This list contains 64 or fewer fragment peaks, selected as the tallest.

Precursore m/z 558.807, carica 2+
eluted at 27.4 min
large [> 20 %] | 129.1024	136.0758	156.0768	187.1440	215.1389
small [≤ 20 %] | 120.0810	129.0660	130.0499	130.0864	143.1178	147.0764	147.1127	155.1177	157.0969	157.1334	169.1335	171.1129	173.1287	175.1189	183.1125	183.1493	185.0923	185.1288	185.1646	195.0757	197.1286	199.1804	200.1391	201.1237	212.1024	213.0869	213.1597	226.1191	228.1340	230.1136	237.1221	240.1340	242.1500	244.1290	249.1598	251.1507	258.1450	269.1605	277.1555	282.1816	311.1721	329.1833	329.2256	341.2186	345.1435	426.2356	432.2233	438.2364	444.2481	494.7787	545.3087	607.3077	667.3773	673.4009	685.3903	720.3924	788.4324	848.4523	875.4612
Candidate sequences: {"GAISDKIYIH": 0.99}
Calculated monoisotopic mass: 1115.5975 Da
From protein: D-beta-hydroxybutyrate dehydrogenase, mitochondrial (Bdh1, Q80XN0)
Position in protein: 334-343
Taxon: Mus musculus
Neutral mass: 1115.599 Da
Cleavage: one end was not made by the enzyme
Order not shown by the fragments: G1-A2
Labelled peaks: y1 156.0768; y2 269.1605; y3 432.2233; y4 545.3087; y5 673.4009; y6 788.4324; y7 875.4612; y7(2+) 438.2364; y8(2+) 494.7787; b2 129.0660; b3 242.1500; b4 329.1833; b7 685.3903; b8 848.4523; y2-H2O 251.1507; b4-H2O 311.1721; b7-H2O 667.3773; int. ISDK 444.2481; imm(Y) 136.0758

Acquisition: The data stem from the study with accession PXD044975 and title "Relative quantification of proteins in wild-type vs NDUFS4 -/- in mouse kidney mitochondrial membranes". This sample is of Mus musculus origin. The study examines how loss of complex I subunit NDUFS4, in a mouse model of Leigh syndrome, affects complex I structure, assembly and function. This dataset gives label-free relative quantification of proteins in kidney mitochondrial membranes from wild-type and ndufs4 knockout littermates, with repeated injections of one sample per genotype. Recorded for this sample: material: kidney mitochondrial membranes; genotype: wild type; health: healthy; time: age 4-5 weeks. Enzymatic digestion was performed using trypsin. The spectra come from Q Exactive HF, and fragmentation was by HCD.